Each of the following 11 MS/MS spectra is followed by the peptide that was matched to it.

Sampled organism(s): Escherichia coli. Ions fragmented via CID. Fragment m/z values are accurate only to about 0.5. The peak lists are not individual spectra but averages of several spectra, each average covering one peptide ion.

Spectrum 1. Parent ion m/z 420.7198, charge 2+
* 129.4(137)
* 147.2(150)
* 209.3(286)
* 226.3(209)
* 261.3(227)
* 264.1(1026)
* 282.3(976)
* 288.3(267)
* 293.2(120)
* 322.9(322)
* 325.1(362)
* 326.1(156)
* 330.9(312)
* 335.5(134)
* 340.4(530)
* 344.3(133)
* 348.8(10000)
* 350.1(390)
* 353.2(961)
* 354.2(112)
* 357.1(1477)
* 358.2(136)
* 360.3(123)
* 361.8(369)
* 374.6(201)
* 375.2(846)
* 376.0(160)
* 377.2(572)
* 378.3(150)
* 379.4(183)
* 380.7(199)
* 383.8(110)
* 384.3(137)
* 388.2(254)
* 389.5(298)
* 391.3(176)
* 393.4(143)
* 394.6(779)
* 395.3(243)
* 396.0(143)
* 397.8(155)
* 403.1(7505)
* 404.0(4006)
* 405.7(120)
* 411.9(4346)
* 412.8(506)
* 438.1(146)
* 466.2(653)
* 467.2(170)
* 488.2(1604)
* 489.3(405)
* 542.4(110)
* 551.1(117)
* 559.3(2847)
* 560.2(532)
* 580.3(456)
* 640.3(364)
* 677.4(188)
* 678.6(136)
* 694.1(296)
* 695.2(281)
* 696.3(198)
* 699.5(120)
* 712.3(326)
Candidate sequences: {"SGHALNNK": "firm"}
Chemical formula: C34H57N13O12 | Theoretical neutral mass: 839.4250 Da
Peak identities:
y2+: 261.3
y3+: 375.2
y4+: 488.2
y5+: 559.3
y6++: 348.8
y7++: 377.2
b4+: 353.2
b5+: 466.2
b6+: 580.3
y3-H2O+: 357.1
b3-H2O+: 264.1
b3+ or b6-NH3++: 282.3
prec-H2O++: 411.9
b4+ isotope: 354.2
b5+ isotope: 467.2
y4+ isotope: 489.3
y5+ isotope: 560.2

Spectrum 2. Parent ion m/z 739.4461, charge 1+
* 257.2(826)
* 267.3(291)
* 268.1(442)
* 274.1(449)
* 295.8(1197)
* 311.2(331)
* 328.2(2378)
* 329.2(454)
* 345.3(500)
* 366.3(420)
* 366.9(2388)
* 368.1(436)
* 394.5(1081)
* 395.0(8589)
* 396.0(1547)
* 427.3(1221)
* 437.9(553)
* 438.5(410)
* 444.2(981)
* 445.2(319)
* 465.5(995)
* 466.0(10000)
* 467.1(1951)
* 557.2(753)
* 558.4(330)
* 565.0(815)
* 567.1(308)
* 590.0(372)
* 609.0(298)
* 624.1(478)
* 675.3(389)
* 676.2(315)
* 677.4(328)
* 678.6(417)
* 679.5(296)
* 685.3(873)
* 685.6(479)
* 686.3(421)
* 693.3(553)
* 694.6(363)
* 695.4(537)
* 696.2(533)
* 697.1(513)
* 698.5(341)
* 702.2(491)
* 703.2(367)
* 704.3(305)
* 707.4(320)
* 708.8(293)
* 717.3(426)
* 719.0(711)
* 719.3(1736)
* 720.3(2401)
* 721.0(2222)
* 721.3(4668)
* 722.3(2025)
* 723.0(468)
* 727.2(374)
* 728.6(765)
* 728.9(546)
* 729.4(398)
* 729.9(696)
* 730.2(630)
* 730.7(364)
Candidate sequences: {"Q(-17.03)AIVAVR": "firm"}
Chemical formula: C33H58N10O9 | Theoretical neutral mass: 738.4388 Da
Peak identities:
y4+: 444.2
b3+: 295.8
b4+: 395.0
b5+: 466.0
b6+: 565.0
a4+: 366.9
prec-H2O+: 721.3
b4+ isotope: 396.0
y4+ isotope: 445.2
b5+ isotope: 467.1

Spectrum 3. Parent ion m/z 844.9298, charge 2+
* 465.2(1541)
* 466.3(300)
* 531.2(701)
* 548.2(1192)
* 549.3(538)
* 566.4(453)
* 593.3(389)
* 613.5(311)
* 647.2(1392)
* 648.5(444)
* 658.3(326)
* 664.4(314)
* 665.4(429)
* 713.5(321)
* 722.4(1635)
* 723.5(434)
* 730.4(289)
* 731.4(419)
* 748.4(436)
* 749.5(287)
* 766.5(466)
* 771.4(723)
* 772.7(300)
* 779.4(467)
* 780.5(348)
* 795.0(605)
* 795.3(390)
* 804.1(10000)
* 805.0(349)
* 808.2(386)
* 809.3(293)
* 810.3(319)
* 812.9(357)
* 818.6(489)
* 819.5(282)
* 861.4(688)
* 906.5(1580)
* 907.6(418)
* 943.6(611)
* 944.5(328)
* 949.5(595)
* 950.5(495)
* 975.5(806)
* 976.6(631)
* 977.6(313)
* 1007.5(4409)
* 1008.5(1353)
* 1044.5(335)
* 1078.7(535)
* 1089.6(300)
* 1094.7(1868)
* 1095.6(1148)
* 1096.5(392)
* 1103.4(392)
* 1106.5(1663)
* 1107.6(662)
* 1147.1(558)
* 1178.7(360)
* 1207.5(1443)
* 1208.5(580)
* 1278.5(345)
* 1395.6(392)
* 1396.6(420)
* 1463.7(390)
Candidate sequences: {"QPANATVTAIEM(+15.99)AVEK": "firm"}
Chemical formula: C71H121N19O26S | Theoretical neutral mass: 1687.8451 Da
Peak identities:
y5+: 593.3
y6+: 722.4
y8+: 906.5
y9+: 1007.5
y10+: 1106.5
y11+: 1207.5
y14+: 1463.7
y10-NH3+: 1089.6
b5-NH3+: 465.2
b6-NH3+: 566.4
b7-H2O+: 664.4
b7-NH3+: 665.4
b8-NH3+: 766.5
b10-H2O+: 949.5
b14-H2O+: 1395.6
b14-NH3+: 1396.6
b5-NH3+ isotope: 466.3
y6+ isotope: 723.5
y8+ isotope: 907.6
y9+ isotope: 1008.5
y10+ isotope: 1107.6
y11+ isotope: 1208.5

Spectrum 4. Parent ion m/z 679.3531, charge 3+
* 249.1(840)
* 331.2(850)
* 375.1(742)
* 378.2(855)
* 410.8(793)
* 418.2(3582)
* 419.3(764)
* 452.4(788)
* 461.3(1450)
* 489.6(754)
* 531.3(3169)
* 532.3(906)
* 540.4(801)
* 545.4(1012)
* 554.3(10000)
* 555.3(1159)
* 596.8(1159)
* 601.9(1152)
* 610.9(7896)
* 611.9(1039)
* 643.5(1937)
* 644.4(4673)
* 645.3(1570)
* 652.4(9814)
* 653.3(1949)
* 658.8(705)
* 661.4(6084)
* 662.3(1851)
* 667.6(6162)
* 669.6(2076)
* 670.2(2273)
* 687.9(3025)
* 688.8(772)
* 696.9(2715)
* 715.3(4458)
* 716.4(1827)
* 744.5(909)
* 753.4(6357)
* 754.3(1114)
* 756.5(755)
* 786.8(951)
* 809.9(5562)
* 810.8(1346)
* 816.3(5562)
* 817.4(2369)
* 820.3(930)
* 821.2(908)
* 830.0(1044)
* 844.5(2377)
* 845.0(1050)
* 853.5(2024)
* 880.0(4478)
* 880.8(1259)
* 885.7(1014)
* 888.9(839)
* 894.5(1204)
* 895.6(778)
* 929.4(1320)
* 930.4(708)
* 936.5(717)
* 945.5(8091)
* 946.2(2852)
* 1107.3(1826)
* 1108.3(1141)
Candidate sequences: {"Q(-17.03)HEFSHATGELTALLSAIK": "firm"}
Chemical formula: C91H142N24O29 | Theoretical neutral mass: 2035.0375 Da
Peak identities:
y3+: 331.2
y4+: 418.2
y5+: 531.3
y6+: 644.4
y7+: 715.3
y8+: 816.3
y9+: 929.4
y15++: 756.5
y16++: 830.0
y17++: 894.5
y17+++: 596.8
b2+: 249.1
b3+: 378.2
b6++: 375.1
b7+: 820.3
b7++: 410.8
b8++: 461.3
b9++: 489.6
b10+: 1107.3
b10++: 554.3
b11++: 610.9
b12++: 661.4
b13++: 696.9
b14++: 753.4
b15++: 809.9
b16++: 853.5
b17++: 888.9
b18++: 945.5
b10-H2O++: 545.4
b11-H2O++: 601.9
b12-H2O++: 652.4
b13-H2O++: 687.9
b14-H2O++: 744.5
b16-H2O++: 844.5
b17-H2O++: 880.0
b18-H2O++: 936.5
y4+ isotope: 419.3
y5+ isotope: 532.3
y6+ isotope: 645.3
y7+ isotope: 716.4
y8+ isotope: 817.4
y9+ isotope: 930.4
b10+ isotope: 1108.3

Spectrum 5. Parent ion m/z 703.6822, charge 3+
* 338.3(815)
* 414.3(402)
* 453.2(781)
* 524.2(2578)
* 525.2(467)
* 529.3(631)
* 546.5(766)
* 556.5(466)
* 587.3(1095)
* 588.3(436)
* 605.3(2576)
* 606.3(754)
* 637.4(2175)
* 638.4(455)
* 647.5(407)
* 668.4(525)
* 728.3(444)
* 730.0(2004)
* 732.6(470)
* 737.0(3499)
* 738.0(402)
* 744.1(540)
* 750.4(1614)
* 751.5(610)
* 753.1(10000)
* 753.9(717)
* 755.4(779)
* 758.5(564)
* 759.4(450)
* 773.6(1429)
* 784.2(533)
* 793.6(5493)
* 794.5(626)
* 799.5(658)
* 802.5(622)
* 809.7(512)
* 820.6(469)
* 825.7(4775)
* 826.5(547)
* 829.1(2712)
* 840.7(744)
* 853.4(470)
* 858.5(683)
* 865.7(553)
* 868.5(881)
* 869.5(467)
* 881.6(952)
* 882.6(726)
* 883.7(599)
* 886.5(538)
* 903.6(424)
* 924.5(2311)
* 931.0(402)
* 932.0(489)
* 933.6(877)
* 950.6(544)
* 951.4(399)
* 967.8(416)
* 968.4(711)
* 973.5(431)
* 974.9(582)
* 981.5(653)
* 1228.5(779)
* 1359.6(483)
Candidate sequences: {"TFADAVPNSDPLMILADYR": "firm"}
Chemical formula: C94H145N23O30S | Theoretical neutral mass: 2108.0248 Da
Peak identities:
y2+: 338.3
y3+: 453.2
y4+: 524.2
y5+: 637.4
y6+: 750.4
y7+: 881.6
y9++: 546.5
y11++: 647.5
y13++: 753.1
y14++: 802.5
y17++: 931.0
b6+: 605.3
b9+: 903.6
b12+: 1228.5
b13+: 1359.6
b14++: 737.0
b15++: 793.6
b6-H2O+: 587.3
b16++ or y15-H2O++: 829.1
y4+ isotope: 525.2
b6-H2O+ isotope: 588.3
b6+ isotope: 606.3
y5+ isotope: 638.4
y6+ isotope: 751.5

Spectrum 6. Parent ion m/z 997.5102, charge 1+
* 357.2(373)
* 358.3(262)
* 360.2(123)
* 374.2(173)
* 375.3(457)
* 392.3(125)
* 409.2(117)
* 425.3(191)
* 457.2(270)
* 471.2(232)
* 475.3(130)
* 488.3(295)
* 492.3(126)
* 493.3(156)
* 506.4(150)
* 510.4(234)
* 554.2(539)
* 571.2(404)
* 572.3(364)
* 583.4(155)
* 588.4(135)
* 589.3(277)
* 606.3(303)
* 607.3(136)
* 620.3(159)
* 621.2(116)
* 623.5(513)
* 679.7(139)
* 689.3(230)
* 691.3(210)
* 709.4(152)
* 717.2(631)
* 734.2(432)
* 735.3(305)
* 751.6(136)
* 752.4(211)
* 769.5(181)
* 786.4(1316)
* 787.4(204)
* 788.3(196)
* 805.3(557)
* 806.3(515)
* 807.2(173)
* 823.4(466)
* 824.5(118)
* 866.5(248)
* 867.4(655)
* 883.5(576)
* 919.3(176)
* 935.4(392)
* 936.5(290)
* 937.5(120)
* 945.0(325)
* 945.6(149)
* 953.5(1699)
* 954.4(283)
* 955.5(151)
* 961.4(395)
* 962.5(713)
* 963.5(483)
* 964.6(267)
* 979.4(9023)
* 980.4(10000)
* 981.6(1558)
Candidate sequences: {"NPYLTYAR": "firm"}
Chemical formula: C46H68N12O13 | Theoretical neutral mass: 996.5029 Da
Peak identities:
y6+: 786.4
prec-H2O+: 979.4
y6+ isotope: 787.4

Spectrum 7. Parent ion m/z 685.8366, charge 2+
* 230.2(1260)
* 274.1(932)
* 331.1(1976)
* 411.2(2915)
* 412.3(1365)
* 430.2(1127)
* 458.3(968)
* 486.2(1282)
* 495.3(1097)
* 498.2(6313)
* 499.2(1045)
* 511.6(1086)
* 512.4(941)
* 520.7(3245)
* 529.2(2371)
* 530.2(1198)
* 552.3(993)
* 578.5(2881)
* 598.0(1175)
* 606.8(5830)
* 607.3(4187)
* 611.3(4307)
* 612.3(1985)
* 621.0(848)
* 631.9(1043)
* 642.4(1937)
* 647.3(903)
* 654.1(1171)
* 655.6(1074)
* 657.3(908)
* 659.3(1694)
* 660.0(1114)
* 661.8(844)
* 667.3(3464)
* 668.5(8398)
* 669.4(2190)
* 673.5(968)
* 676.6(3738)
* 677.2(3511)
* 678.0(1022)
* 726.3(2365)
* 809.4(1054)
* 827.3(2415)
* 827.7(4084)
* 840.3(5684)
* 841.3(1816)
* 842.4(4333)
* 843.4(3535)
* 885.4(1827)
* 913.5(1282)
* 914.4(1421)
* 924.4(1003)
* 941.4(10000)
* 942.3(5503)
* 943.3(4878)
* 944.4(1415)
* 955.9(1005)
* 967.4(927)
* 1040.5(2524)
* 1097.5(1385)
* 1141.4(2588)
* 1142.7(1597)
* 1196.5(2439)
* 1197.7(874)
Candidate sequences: {"SAGDVTNDLSHVR": "firm"}
Chemical formula: C55H91N19O22 | Theoretical neutral mass: 1369.6586 Da
Peak identities:
y2+: 274.1
y3+: 411.2
y4+: 498.2
y5+: 611.3
y6+: 726.3
y7+: 840.3
y8+: 941.4
y9+: 1040.5
y9++: 520.7
y10++: 578.5
y11++: 606.8
y12++: 642.4
b4+: 331.1
b5+: 430.2
b11+: 1097.5
b12+: 1196.5
y8-NH3+: 924.4
prec-H2O++: 676.6
y4+ isotope: 499.2
y5+ isotope: 612.3
y7+ isotope: 841.3
y8+ isotope: 942.3
b12+ isotope: 1197.7

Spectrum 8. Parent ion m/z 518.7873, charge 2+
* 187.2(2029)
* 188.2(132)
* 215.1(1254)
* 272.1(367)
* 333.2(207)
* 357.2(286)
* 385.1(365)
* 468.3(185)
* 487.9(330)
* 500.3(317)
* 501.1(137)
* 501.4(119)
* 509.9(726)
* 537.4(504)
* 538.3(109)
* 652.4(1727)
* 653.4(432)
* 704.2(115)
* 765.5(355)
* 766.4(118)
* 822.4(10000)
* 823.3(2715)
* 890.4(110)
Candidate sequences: {"TLGLDGFSVK": "firm"}
Chemical formula: C47H77N11O15 | Theoretical neutral mass: 1035.5601 Da
Peak identities:
y3+: 333.2
y5+: 537.4
y6+: 652.4
y7+: 765.5
y8+: 822.4
b2+: 215.1
b3+: 272.1
b4+: 385.1
b5+: 500.3
b9+: 890.4
a2+: 187.2
a4+: 357.2
prec-H2O++: 509.9
b5+ isotope: 501.1
y5+ isotope: 538.3
y6+ isotope: 653.4
y7+ isotope: 766.4
y8+ isotope: 823.3

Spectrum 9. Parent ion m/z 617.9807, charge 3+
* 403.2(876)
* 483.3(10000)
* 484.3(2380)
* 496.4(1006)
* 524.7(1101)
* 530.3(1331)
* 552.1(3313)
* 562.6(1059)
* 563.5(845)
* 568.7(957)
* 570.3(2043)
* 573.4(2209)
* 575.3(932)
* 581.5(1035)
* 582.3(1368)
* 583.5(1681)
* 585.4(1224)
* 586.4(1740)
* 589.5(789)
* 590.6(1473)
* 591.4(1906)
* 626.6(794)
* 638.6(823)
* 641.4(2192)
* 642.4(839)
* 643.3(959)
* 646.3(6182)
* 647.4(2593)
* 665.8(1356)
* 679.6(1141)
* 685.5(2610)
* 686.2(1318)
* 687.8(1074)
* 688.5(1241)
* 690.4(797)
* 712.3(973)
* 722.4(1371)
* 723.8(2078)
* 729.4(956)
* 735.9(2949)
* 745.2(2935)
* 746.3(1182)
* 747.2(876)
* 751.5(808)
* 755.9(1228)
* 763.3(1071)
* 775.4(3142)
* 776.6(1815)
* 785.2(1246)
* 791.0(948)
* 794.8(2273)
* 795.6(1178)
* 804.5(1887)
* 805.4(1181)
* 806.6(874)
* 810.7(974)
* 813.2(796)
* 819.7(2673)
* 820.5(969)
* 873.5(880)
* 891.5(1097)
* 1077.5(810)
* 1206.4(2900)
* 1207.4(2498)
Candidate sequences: {"TLLLEAYSWEYPNPR": "firm"}
Chemical formula: C87H126N20O25 | Theoretical neutral mass: 1850.9203 Da
Peak identities:
y4+: 483.3
y5+: 646.3
y6+: 775.4
y8++: 524.7
y13++: 819.7
b5+: 570.3
b6+: 641.4
b7+: 804.5
b8+: 891.5
b9+: 1077.5
b11++: 685.5
b13++: 791.0
b8-H2O+: 873.5
y4+ isotope: 484.3
b6+ isotope: 642.4
y5+ isotope: 647.4
y6+ isotope: 776.6
b7+ isotope: 805.4

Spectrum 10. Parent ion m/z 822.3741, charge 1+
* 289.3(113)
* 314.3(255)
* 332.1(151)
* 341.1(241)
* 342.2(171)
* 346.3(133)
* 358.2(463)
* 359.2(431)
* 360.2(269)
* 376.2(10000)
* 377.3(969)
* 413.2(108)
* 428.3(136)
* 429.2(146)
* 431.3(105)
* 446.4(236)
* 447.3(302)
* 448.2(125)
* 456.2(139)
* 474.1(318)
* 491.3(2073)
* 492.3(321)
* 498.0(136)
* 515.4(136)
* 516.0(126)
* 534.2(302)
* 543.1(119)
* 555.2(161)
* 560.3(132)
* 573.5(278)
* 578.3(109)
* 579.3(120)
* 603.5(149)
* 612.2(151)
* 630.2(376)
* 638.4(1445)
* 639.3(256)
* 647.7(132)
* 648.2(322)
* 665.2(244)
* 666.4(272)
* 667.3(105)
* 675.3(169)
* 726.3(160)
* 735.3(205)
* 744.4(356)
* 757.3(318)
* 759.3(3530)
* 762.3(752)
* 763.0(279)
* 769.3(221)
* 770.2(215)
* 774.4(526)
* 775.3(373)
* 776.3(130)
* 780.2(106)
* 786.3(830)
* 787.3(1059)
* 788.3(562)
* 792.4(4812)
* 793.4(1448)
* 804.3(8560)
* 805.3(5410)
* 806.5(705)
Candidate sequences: {"SPFDSGGR": "firm"}
Chemical formula: C34H51N11O13 | Theoretical neutral mass: 821.3668 Da
Peak identities:
y4+: 376.2
y5+: 491.3
y6+: 638.4
prec-H2O+: 804.3
y4+ isotope: 377.3
y5+ isotope: 492.3
y6+ isotope: 639.3

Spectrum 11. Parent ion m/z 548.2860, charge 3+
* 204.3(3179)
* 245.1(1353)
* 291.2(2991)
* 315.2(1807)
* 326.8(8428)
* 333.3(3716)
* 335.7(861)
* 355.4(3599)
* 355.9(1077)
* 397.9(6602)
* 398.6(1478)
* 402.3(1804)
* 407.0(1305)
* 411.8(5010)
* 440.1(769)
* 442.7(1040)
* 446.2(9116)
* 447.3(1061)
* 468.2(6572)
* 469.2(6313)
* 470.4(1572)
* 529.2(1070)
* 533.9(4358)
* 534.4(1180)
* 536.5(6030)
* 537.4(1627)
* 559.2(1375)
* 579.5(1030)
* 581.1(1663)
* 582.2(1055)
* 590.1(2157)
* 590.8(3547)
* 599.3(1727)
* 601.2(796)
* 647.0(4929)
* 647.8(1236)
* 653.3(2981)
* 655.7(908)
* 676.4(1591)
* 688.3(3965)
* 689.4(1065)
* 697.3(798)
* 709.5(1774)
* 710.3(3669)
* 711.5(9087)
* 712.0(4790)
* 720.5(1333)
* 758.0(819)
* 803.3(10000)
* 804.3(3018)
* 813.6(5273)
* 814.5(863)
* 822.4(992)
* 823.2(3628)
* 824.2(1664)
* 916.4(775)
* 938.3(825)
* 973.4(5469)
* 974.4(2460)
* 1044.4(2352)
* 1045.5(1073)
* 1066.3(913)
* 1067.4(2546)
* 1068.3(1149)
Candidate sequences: {"QYGHIAGIDEILEGK": "firm"}
Chemical formula: C73H115N19O24 | Theoretical neutral mass: 1641.8362 Da
Peak identities:
y2+: 204.3
y3+: 333.3
y4+: 446.2
y5+: 559.2
y6+: 688.3
y7+: 803.3
y7++: 402.3
y8+: 916.4
y9+: 973.4
y10+: 1044.4
y11++: 579.5
y13++: 676.4
y14++: 758.0
b6++: 335.7
b12++: 655.7
b13++: 720.5
y3-H2O+: 315.2
b6-NH3+: 653.3
b8-H2O+: 822.4
b5+ or b11++: 599.3
y4+ isotope: 447.3
y6+ isotope: 689.4
y7+ isotope: 804.3
y9+ isotope: 974.4
y10+ isotope: 1045.5